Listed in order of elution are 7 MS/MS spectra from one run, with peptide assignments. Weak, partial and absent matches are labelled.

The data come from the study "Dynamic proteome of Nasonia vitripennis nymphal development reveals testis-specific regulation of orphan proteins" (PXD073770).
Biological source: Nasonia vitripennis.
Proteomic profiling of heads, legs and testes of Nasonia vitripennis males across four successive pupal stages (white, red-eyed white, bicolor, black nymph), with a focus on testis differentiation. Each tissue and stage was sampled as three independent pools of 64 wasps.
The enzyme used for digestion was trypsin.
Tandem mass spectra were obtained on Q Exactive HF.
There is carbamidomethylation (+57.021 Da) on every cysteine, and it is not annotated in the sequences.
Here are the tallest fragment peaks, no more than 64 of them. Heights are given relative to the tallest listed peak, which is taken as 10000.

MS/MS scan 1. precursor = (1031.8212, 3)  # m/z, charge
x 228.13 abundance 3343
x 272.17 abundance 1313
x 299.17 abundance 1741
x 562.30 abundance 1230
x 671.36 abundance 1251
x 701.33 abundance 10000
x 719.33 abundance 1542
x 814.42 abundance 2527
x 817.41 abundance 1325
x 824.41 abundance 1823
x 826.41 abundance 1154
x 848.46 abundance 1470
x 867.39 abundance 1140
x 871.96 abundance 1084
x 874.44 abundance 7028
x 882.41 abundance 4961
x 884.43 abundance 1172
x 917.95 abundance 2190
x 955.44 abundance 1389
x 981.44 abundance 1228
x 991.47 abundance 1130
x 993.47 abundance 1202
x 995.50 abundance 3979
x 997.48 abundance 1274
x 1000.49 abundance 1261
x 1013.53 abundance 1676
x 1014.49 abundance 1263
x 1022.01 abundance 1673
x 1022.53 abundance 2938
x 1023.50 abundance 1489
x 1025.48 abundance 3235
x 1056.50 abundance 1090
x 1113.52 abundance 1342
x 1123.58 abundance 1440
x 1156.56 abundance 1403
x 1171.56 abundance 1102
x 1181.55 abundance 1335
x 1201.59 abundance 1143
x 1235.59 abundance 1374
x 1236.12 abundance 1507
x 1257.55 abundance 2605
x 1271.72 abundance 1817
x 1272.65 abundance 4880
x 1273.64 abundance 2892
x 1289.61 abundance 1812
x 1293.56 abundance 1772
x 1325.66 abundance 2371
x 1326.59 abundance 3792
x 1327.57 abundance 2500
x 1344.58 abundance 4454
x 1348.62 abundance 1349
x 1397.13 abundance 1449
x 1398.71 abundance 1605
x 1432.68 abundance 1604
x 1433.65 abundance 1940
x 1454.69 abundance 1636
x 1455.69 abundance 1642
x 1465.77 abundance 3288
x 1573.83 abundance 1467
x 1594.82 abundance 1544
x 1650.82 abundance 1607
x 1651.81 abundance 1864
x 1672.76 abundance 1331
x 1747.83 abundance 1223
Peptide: NLASQSEHNFESPPVESDKLYMNIGER via the M+2 peak
Reliability: 99%
Runners-up: none in contention
Chemical formula: C132H203N37O47S
Matched peaks:
x 228.13 abundance 3343 annotation b2
x 272.17 abundance 1313 annotation none
x 299.17 abundance 1741 annotation b3
x 562.30 abundance 1230 annotation y9++
x 671.36 abundance 1251 annotation none
x 701.33 abundance 10000 annotation y6-H2O
x 719.33 abundance 1542 annotation y12-NH3++
x 814.42 abundance 2527 annotation none
x 817.41 abundance 1325 annotation none
x 824.41 abundance 1823 annotation none
x 826.41 abundance 1154 annotation none
x 848.46 abundance 1470 annotation none
x 867.39 abundance 1140 annotation b8
x 871.96 abundance 1084 annotation none
x 874.44 abundance 7028 annotation y15++
x 882.41 abundance 4961 annotation y7
x 884.43 abundance 1172 annotation none
x 917.95 abundance 2190 annotation y16++
x 955.44 abundance 1389 annotation y25+++
x 981.44 abundance 1228 annotation b9
x 991.47 abundance 1130 annotation none
x 993.47 abundance 1202 annotation none
x 995.50 abundance 3979 annotation y8
x 997.48 abundance 1274 annotation none
x 1000.49 abundance 1261 annotation none
x 1013.53 abundance 1676 annotation none
x 1014.49 abundance 1263 annotation none
x 1022.01 abundance 1673 annotation none
x 1022.53 abundance 2938 annotation none
x 1023.50 abundance 1489 annotation none
x 1025.48 abundance 3235 annotation prec-NH3+++
x 1056.50 abundance 1090 annotation none
x 1113.52 abundance 1342 annotation none
x 1123.58 abundance 1440 annotation y9
x 1156.56 abundance 1403 annotation none
x 1171.56 abundance 1102 annotation none
x 1181.55 abundance 1335 annotation y20++
x 1201.59 abundance 1143 annotation none
x 1235.59 abundance 1374 annotation none
x 1236.12 abundance 1507 annotation none
x 1257.55 abundance 2605 annotation b11
x 1271.72 abundance 1817 annotation none
x 1272.65 abundance 4880 annotation none
x 1273.64 abundance 2892 annotation none
x 1289.61 abundance 1812 annotation y22++
x 1293.56 abundance 1772 annotation none
x 1325.66 abundance 2371 annotation y11
x 1326.59 abundance 3792 annotation b12-H2O
x 1327.57 abundance 2500 annotation b12-NH3
x 1344.58 abundance 4454 annotation b12
x 1348.62 abundance 1349 annotation none
x 1397.13 abundance 1449 annotation y24++
x 1398.71 abundance 1605 annotation none
x 1432.68 abundance 1604 annotation y25++
x 1433.65 abundance 1940 annotation none
x 1454.69 abundance 1636 annotation y12
x 1455.69 abundance 1642 annotation y12 M+1
x 1465.77 abundance 3288 annotation none
x 1573.83 abundance 1467 annotation none
x 1594.82 abundance 1544 annotation none
x 1650.82 abundance 1607 annotation y14
x 1651.81 abundance 1864 annotation none
x 1672.76 abundance 1331 annotation none
x 1747.83 abundance 1223 annotation y15

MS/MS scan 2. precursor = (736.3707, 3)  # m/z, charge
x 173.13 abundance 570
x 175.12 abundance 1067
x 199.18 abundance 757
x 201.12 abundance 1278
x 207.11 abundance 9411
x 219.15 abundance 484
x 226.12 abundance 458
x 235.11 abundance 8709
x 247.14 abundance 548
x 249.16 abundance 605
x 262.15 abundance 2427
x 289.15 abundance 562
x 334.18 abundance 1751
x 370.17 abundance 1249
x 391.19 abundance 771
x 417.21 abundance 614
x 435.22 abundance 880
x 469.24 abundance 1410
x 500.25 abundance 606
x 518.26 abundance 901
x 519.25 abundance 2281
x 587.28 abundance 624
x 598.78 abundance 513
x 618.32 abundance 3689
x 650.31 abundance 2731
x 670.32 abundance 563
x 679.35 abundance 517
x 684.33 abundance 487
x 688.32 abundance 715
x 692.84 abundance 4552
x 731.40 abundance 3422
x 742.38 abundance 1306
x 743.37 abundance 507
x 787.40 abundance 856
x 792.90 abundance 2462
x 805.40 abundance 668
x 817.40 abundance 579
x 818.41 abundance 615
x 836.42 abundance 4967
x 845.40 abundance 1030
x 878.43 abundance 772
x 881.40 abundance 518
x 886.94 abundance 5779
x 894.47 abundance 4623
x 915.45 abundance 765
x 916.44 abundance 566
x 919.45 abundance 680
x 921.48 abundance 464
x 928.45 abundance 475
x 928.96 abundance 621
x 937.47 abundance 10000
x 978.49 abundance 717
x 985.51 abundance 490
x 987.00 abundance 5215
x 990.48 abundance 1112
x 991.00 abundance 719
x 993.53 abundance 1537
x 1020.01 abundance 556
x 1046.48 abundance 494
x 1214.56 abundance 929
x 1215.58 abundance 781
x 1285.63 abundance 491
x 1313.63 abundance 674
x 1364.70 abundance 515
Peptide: not identified

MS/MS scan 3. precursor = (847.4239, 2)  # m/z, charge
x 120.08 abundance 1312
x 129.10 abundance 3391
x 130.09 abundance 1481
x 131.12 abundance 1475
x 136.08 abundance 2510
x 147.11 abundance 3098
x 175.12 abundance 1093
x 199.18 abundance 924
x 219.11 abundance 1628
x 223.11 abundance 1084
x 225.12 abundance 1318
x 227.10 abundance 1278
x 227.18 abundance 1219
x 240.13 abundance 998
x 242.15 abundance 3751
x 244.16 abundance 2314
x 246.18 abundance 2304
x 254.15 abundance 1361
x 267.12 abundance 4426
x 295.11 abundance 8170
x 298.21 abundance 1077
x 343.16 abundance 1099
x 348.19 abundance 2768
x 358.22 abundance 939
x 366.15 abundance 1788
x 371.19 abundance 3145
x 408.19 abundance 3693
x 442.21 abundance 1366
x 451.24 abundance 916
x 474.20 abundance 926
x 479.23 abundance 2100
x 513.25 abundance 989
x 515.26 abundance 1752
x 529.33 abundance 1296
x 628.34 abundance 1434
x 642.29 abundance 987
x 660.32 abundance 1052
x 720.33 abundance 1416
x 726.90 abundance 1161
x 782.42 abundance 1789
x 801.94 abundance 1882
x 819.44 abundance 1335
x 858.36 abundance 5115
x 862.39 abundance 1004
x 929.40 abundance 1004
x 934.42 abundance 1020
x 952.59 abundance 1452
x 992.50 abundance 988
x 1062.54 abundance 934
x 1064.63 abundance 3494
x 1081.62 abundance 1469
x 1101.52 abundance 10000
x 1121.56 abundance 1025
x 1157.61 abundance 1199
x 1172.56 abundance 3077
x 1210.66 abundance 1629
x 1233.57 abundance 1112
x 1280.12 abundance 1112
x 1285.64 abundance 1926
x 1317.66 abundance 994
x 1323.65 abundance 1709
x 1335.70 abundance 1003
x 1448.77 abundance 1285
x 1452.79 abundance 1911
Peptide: YMILAPAAMAAETDPK via the M+1 peak
Reliability: 99%
Runners-up: none in contention
Chemical formula: C75H121N17O23S2
Matched peaks:
x 120.08 abundance 1312 annotation none
x 129.10 abundance 3391 annotation y1-H2O
x 130.09 abundance 1481 annotation y1-NH3
x 131.12 abundance 1475 annotation none
x 136.08 abundance 2510 annotation imm. Y
x 147.11 abundance 3098 annotation y1
x 175.12 abundance 1093 annotation none
x 199.18 abundance 924 annotation none
x 219.11 abundance 1628 annotation none
x 223.11 abundance 1084 annotation none
x 225.12 abundance 1318 annotation none
x 227.10 abundance 1278 annotation none
x 227.18 abundance 1219 annotation none
x 240.13 abundance 998 annotation int. APA
x 242.15 abundance 3751 annotation none
x 244.16 abundance 2314 annotation y2
x 246.18 abundance 2304 annotation none
x 254.15 abundance 1361 annotation none
x 267.12 abundance 4426 annotation a2
x 295.11 abundance 8170 annotation b2
x 298.21 abundance 1077 annotation int. ILA
x 343.16 abundance 1099 annotation none
x 348.19 abundance 2768 annotation none
x 358.22 abundance 939 annotation int. MIL
x 366.15 abundance 1788 annotation none
x 371.19 abundance 3145 annotation none
x 408.19 abundance 3693 annotation b3
x 442.21 abundance 1366 annotation int. PAAMA
x 451.24 abundance 916 annotation none
x 474.20 abundance 926 annotation none
x 479.23 abundance 2100 annotation none
x 513.25 abundance 989 annotation int. PAAMAA
x 515.26 abundance 1752 annotation none
x 529.33 abundance 1296 annotation none
x 628.34 abundance 1434 annotation none
x 642.29 abundance 987 annotation none
x 660.32 abundance 1052 annotation y6
x 720.33 abundance 1416 annotation none
x 726.90 abundance 1161 annotation none
x 782.42 abundance 1789 annotation none
x 801.94 abundance 1882 annotation none
x 819.44 abundance 1335 annotation none
x 858.36 abundance 5115 annotation none
x 862.39 abundance 1004 annotation y8
x 929.40 abundance 1004 annotation none
x 934.42 abundance 1020 annotation none
x 952.59 abundance 1452 annotation none
x 992.50 abundance 988 annotation none
x 1062.54 abundance 934 annotation none
x 1064.63 abundance 3494 annotation none
x 1081.62 abundance 1469 annotation none
x 1101.52 abundance 10000 annotation y11
x 1121.56 abundance 1025 annotation none
x 1157.61 abundance 1199 annotation none
x 1172.56 abundance 3077 annotation y12
x 1210.66 abundance 1629 annotation none
x 1233.57 abundance 1112 annotation none
x 1280.12 abundance 1112 annotation none
x 1285.64 abundance 1926 annotation y13
x 1317.66 abundance 994 annotation none
x 1323.65 abundance 1709 annotation none
x 1335.70 abundance 1003 annotation none
x 1448.77 abundance 1285 annotation none
x 1452.79 abundance 1911 annotation none

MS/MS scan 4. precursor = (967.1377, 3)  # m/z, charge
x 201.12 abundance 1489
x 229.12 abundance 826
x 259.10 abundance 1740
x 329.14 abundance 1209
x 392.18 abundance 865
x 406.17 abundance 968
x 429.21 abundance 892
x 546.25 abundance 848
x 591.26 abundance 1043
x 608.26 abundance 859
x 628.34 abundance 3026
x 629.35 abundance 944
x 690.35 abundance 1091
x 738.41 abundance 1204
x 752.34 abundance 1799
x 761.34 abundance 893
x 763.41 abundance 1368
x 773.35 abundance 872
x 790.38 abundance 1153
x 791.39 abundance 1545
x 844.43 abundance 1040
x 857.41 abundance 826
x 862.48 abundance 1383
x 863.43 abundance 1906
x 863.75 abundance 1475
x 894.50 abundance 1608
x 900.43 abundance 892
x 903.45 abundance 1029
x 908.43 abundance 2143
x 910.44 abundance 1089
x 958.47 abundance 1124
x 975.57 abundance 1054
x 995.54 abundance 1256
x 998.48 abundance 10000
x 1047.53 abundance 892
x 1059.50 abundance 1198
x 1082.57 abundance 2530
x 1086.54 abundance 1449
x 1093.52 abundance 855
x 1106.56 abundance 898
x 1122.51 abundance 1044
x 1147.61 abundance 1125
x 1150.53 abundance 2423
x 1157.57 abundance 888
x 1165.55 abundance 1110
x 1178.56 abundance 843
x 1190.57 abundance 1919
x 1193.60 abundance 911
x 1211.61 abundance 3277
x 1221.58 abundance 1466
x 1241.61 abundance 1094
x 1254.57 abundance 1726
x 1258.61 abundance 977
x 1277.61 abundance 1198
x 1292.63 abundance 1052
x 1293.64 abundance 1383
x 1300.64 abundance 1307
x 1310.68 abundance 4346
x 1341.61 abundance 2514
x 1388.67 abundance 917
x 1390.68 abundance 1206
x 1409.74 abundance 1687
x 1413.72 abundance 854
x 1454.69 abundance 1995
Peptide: MIKEDQQFGLIAACAAGGQGVGMIM(ox)ER via the M+2 peak
Reliability: 50%
Runners-up: MIKEDQQFGLIAACAAGGQGVGM(ox)IMER via the M+2 peak (40%)
Matched peaks, assuming the first:
x 201.12 abundance 1489 annotation none
x 229.12 abundance 826 annotation none
x 259.10 abundance 1740 annotation none
x 329.14 abundance 1209 annotation none
x 392.18 abundance 865 annotation none
x 406.17 abundance 968 annotation none
x 429.21 abundance 892 annotation none
x 546.25 abundance 848 annotation none
x 591.26 abundance 1043 annotation none
x 608.26 abundance 859 annotation none
x 628.34 abundance 3026 annotation none
x 629.35 abundance 944 annotation none
x 690.35 abundance 1091 annotation none
x 738.41 abundance 1204 annotation none
x 752.34 abundance 1799 annotation y6
x 761.34 abundance 893 annotation none
x 763.41 abundance 1368 annotation none
x 773.35 abundance 872 annotation none
x 790.38 abundance 1153 annotation none
x 791.39 abundance 1545 annotation none
x 844.43 abundance 1040 annotation y8-CH4SO
x 857.41 abundance 826 annotation none
x 862.48 abundance 1383 annotation none
x 863.43 abundance 1906 annotation none
x 863.75 abundance 1475 annotation none
x 894.50 abundance 1608 annotation none
x 900.43 abundance 892 annotation none
x 903.45 abundance 1029 annotation none
x 908.43 abundance 2143 annotation y8
x 910.44 abundance 1089 annotation none
x 958.47 abundance 1124 annotation none
x 975.57 abundance 1054 annotation none
x 995.54 abundance 1256 annotation none
x 998.48 abundance 10000 annotation none
x 1047.53 abundance 892 annotation none
x 1059.50 abundance 1198 annotation b9-H2O
x 1082.57 abundance 2530 annotation none
x 1086.54 abundance 1449 annotation y11-CH4SO
x 1093.52 abundance 855 annotation y10
x 1106.56 abundance 898 annotation none
x 1122.51 abundance 1044 annotation none
x 1147.61 abundance 1125 annotation none
x 1150.53 abundance 2423 annotation y11
x 1157.57 abundance 888 annotation y12-CH4SO
x 1165.55 abundance 1110 annotation none
x 1178.56 abundance 843 annotation none
x 1190.57 abundance 1919 annotation b10
x 1193.60 abundance 911 annotation none
x 1211.61 abundance 3277 annotation none
x 1221.58 abundance 1466 annotation y12
x 1241.61 abundance 1094 annotation none
x 1254.57 abundance 1726 annotation y24-NH3++
x 1258.61 abundance 977 annotation none
x 1277.61 abundance 1198 annotation none
x 1292.63 abundance 1052 annotation y13
x 1293.64 abundance 1383 annotation y13 M+1
x 1300.64 abundance 1307 annotation none
x 1310.68 abundance 4346 annotation none
x 1341.61 abundance 2514 annotation none
x 1388.67 abundance 917 annotation none
x 1390.68 abundance 1206 annotation none
x 1409.74 abundance 1687 annotation none
x 1413.72 abundance 854 annotation none
x 1454.69 abundance 1995 annotation none

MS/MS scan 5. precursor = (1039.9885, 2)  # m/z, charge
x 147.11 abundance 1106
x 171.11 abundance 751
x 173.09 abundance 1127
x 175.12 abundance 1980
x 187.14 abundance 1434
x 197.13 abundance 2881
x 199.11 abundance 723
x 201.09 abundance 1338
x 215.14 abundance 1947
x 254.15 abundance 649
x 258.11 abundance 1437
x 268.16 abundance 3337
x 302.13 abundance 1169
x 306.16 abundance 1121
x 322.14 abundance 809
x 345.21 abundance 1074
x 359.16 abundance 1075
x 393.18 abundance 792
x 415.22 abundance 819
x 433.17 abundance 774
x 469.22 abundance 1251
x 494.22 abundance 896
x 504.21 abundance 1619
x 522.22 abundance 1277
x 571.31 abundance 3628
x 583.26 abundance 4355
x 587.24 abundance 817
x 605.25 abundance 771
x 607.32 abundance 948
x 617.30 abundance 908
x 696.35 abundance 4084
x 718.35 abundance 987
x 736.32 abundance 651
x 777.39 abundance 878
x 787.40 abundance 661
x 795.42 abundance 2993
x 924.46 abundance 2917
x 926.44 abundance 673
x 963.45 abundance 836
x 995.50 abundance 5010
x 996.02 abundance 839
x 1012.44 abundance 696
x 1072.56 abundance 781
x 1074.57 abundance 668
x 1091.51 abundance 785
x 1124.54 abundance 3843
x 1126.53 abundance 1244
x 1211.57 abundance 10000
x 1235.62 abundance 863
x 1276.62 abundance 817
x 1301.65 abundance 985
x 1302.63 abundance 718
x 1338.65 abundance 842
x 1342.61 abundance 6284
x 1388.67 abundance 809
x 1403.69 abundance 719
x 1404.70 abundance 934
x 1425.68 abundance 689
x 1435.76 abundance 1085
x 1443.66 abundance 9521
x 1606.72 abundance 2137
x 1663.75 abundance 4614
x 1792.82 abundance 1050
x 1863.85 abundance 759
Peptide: ITAEGYTMSEAEVINYMR via the M+1 peak
Reliability: 99%
Runners-up: none in contention
Chemical formula: C89H140N22O31S2
Matched peaks:
x 147.11 abundance 1106 annotation none
x 171.11 abundance 751 annotation none
x 173.09 abundance 1127 annotation int. TA
x 175.12 abundance 1980 annotation y1
x 187.14 abundance 1434 annotation a2
x 197.13 abundance 2881 annotation b2-H2O
x 199.11 abundance 723 annotation none
x 201.09 abundance 1338 annotation int. AE
x 215.14 abundance 1947 annotation b2
x 254.15 abundance 649 annotation none
x 258.11 abundance 1437 annotation int. AEG
x 268.16 abundance 3337 annotation b3-H2O
x 302.13 abundance 1169 annotation int. TAE
x 306.16 abundance 1121 annotation y2
x 322.14 abundance 809 annotation int. GYT
x 345.21 abundance 1074 annotation none
x 359.16 abundance 1075 annotation int. TAEG
x 393.18 abundance 792 annotation none
x 415.22 abundance 819 annotation b4
x 433.17 abundance 774 annotation none
x 469.22 abundance 1251 annotation y3
x 494.22 abundance 896 annotation none
x 504.21 abundance 1619 annotation none
x 522.22 abundance 1277 annotation none
x 571.31 abundance 3628 annotation none
x 583.26 abundance 4355 annotation y4
x 587.24 abundance 817 annotation none
x 605.25 abundance 771 annotation none
x 607.32 abundance 948 annotation none
x 617.30 abundance 908 annotation b6-H2O
x 696.35 abundance 4084 annotation y5
x 718.35 abundance 987 annotation none
x 736.32 abundance 651 annotation none
x 777.39 abundance 878 annotation none
x 787.40 abundance 661 annotation none
x 795.42 abundance 2993 annotation y6
x 924.46 abundance 2917 annotation y7
x 926.44 abundance 673 annotation none
x 963.45 abundance 836 annotation none
x 995.50 abundance 5010 annotation y8
x 996.02 abundance 839 annotation none
x 1012.44 abundance 696 annotation none
x 1072.56 abundance 781 annotation none
x 1074.57 abundance 668 annotation none
x 1091.51 abundance 785 annotation none
x 1124.54 abundance 3843 annotation y9
x 1126.53 abundance 1244 annotation none
x 1211.57 abundance 10000 annotation y10
x 1235.62 abundance 863 annotation none
x 1276.62 abundance 817 annotation none
x 1301.65 abundance 985 annotation none
x 1302.63 abundance 718 annotation none
x 1338.65 abundance 842 annotation none
x 1342.61 abundance 6284 annotation y11
x 1388.67 abundance 809 annotation none
x 1403.69 abundance 719 annotation none
x 1404.70 abundance 934 annotation none
x 1425.68 abundance 689 annotation none
x 1435.76 abundance 1085 annotation none
x 1443.66 abundance 9521 annotation y12
x 1606.72 abundance 2137 annotation y13
x 1663.75 abundance 4614 annotation y14
x 1792.82 abundance 1050 annotation none
x 1863.85 abundance 759 annotation none

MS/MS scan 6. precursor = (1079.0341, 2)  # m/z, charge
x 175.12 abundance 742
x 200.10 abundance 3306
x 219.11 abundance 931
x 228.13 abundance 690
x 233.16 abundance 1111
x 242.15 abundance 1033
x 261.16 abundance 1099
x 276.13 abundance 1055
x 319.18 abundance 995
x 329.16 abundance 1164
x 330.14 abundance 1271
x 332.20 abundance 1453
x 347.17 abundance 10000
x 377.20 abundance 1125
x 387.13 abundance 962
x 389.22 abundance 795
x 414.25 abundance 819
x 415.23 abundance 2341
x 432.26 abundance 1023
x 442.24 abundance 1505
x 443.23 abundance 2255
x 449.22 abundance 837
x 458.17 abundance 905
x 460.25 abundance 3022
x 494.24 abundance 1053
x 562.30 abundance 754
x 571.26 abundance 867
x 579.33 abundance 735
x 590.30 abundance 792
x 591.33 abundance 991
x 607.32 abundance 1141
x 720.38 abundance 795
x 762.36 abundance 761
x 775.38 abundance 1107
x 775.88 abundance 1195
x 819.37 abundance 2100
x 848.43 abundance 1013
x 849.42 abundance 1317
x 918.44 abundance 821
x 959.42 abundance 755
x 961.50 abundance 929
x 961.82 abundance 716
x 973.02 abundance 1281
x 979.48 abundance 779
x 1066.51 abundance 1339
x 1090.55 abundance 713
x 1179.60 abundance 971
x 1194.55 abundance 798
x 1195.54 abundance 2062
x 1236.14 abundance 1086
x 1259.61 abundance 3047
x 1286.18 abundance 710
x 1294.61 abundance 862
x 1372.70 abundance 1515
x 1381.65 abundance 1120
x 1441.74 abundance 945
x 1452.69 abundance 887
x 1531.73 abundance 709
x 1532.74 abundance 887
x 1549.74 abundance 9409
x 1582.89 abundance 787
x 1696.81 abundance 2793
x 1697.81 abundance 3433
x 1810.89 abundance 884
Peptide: QAFIFPASVESMQETITEK via the M+1 peak
Reliability: 99%
Runners-up: none in contention
Chemical formula: C96H150N22O32S
Matched peaks:
x 175.12 abundance 742 annotation none
x 200.10 abundance 3306 annotation b2
x 219.11 abundance 931 annotation int. AF
x 228.13 abundance 690 annotation none
x 233.16 abundance 1111 annotation int. FI-CO
x 242.15 abundance 1033 annotation none
x 261.16 abundance 1099 annotation int. FI
x 276.13 abundance 1055 annotation none
x 319.18 abundance 995 annotation a3
x 329.16 abundance 1164 annotation b3-H2O
x 330.14 abundance 1271 annotation b3-NH3
x 332.20 abundance 1453 annotation int. AFI
x 347.17 abundance 10000 annotation b3
x 377.20 abundance 1125 annotation y3
x 387.13 abundance 962 annotation none
x 389.22 abundance 795 annotation none
x 414.25 abundance 819 annotation none
x 415.23 abundance 2341 annotation none
x 432.26 abundance 1023 annotation a4
x 442.24 abundance 1505 annotation b4-H2O
x 443.23 abundance 2255 annotation b4-NH3
x 449.22 abundance 837 annotation none
x 458.17 abundance 905 annotation none
x 460.25 abundance 3022 annotation b4
x 494.24 abundance 1053 annotation none
x 562.30 abundance 754 annotation none
x 571.26 abundance 867 annotation none
x 579.33 abundance 735 annotation a5
x 590.30 abundance 792 annotation b5-NH3
x 591.33 abundance 991 annotation y5
x 607.32 abundance 1141 annotation b5
x 720.38 abundance 795 annotation y6
x 762.36 abundance 761 annotation none
x 775.38 abundance 1107 annotation y14++
x 775.88 abundance 1195 annotation y14++ M+1
x 819.37 abundance 2100 annotation none
x 848.43 abundance 1013 annotation y7
x 849.42 abundance 1317 annotation none
x 918.44 abundance 821 annotation none
x 959.42 abundance 755 annotation none
x 961.50 abundance 929 annotation b9
x 961.82 abundance 716 annotation none
x 973.02 abundance 1281 annotation none
x 979.48 abundance 779 annotation y8
x 1066.51 abundance 1339 annotation y9
x 1090.55 abundance 713 annotation b10
x 1179.60 abundance 971 annotation none
x 1194.55 abundance 798 annotation none
x 1195.54 abundance 2062 annotation y10
x 1236.14 abundance 1086 annotation none
x 1259.61 abundance 3047 annotation none
x 1286.18 abundance 710 annotation none
x 1294.61 abundance 862 annotation y11
x 1372.70 abundance 1515 annotation none
x 1381.65 abundance 1120 annotation y12
x 1441.74 abundance 945 annotation none
x 1452.69 abundance 887 annotation y13
x 1531.73 abundance 709 annotation y14-H2O
x 1532.74 abundance 887 annotation y14-NH3
x 1549.74 abundance 9409 annotation y14
x 1582.89 abundance 787 annotation none
x 1696.81 abundance 2793 annotation y15
x 1697.81 abundance 3433 annotation y15 M+1
x 1810.89 abundance 884 annotation none

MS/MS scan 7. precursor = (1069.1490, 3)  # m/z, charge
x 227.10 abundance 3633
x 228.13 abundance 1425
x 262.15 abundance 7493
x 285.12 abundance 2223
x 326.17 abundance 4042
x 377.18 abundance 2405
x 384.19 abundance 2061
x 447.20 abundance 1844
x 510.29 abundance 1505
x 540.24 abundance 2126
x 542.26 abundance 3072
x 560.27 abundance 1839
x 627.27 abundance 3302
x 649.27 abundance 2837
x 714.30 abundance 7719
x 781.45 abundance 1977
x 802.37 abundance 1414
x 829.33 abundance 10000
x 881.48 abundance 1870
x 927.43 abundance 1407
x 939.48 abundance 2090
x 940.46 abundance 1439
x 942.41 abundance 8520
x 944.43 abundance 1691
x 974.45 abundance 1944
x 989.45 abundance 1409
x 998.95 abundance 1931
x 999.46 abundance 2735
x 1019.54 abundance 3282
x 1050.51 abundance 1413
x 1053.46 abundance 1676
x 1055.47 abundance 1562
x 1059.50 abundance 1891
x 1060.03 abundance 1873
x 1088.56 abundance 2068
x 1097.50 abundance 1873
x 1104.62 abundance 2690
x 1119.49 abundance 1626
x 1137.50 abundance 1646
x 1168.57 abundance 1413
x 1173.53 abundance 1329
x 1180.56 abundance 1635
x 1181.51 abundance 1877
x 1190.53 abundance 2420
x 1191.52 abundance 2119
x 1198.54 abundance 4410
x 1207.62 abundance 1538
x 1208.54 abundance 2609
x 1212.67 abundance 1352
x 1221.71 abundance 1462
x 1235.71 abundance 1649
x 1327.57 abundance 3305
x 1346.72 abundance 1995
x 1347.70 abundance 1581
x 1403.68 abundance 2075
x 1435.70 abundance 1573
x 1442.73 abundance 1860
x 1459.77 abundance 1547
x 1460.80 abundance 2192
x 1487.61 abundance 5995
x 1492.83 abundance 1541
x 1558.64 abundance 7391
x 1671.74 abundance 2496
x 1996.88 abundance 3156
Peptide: NTSVGTPYWMAPEVIACEQQLDSSYDSR via the M+1 peak
Reliability: 99%
Runners-up: none in contention
Chemical formula: C137H206N36O49S2
Matched peaks:
x 227.10 abundance 3633 annotation int. PE
x 228.13 abundance 1425 annotation none
x 262.15 abundance 7493 annotation y2
x 285.12 abundance 2223 annotation b3-H2O
x 326.17 abundance 4042 annotation int. PEV
x 377.18 abundance 2405 annotation y3
x 384.19 abundance 2061 annotation b4-H2O
x 447.20 abundance 1844 annotation int. PYW
x 510.29 abundance 1505 annotation int. PEVIA
x 540.24 abundance 2126 annotation y4
x 542.26 abundance 3072 annotation b6-H2O
x 560.27 abundance 1839 annotation b6
x 627.27 abundance 3302 annotation y5
x 649.27 abundance 2837 annotation int. PYWMA
x 714.30 abundance 7719 annotation y6
x 781.45 abundance 1977 annotation none
x 802.37 abundance 1414 annotation b8-H2O
x 829.33 abundance 10000 annotation y7
x 881.48 abundance 1870 annotation none
x 927.43 abundance 1407 annotation none
x 939.48 abundance 2090 annotation none
x 940.46 abundance 1439 annotation none
x 942.41 abundance 8520 annotation y8
x 944.43 abundance 1691 annotation none
x 974.45 abundance 1944 annotation none
x 989.45 abundance 1409 annotation none
x 998.95 abundance 1931 annotation y17++
x 999.46 abundance 2735 annotation none
x 1019.54 abundance 3282 annotation none
x 1050.51 abundance 1413 annotation none
x 1053.46 abundance 1676 annotation y9-NH3
x 1055.47 abundance 1562 annotation none
x 1059.50 abundance 1891 annotation none
x 1060.03 abundance 1873 annotation none
x 1088.56 abundance 2068 annotation none
x 1097.50 abundance 1873 annotation none
x 1104.62 abundance 2690 annotation none
x 1119.49 abundance 1626 annotation b10-H2O
x 1137.50 abundance 1646 annotation b10
x 1168.57 abundance 1413 annotation none
x 1173.53 abundance 1329 annotation none
x 1180.56 abundance 1635 annotation none
x 1181.51 abundance 1877 annotation y10-NH3
x 1190.53 abundance 2420 annotation b11-H2O
x 1191.52 abundance 2119 annotation b11-NH3
x 1198.54 abundance 4410 annotation y10
x 1207.62 abundance 1538 annotation none
x 1208.54 abundance 2609 annotation b11
x 1212.67 abundance 1352 annotation none
x 1221.71 abundance 1462 annotation none
x 1235.71 abundance 1649 annotation none
x 1327.57 abundance 3305 annotation y11
x 1346.72 abundance 1995 annotation none
x 1347.70 abundance 1581 annotation none
x 1403.68 abundance 2075 annotation none
x 1435.70 abundance 1573 annotation none
x 1442.73 abundance 1860 annotation none
x 1459.77 abundance 1547 annotation none
x 1460.80 abundance 2192 annotation none
x 1487.61 abundance 5995 annotation y12
x 1492.83 abundance 1541 annotation none
x 1558.64 abundance 7391 annotation y13
x 1671.74 abundance 2496 annotation y14
x 1996.88 abundance 3156 annotation y17